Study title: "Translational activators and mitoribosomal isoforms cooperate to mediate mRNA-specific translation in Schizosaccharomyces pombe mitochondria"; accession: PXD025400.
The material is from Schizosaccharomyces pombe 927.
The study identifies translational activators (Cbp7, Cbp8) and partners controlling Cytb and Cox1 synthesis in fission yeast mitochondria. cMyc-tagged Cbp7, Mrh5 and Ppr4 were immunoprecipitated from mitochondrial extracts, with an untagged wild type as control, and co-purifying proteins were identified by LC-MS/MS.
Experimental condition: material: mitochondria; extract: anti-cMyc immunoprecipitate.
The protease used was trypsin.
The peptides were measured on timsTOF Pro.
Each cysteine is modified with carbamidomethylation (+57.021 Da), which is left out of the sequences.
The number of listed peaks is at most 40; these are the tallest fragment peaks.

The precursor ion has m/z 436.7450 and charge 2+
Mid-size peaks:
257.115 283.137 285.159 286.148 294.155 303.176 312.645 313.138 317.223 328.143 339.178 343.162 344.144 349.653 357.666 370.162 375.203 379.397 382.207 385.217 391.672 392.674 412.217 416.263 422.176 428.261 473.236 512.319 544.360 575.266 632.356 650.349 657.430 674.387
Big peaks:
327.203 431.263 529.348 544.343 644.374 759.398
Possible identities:
#1 LDDLIQR	tentative
#2 LDDILQR	tentative
These differ only by I and L, which have the same mass.
Observed mass: 871.475 Da
Peaks accounted for for the leading candidate:
759.398  y6+
644.374  y5+
529.348  y4+
344.144  b3+
416.263  y3+
286.148  y2-NH3+
303.176  y2+
512.319  y4-NH3+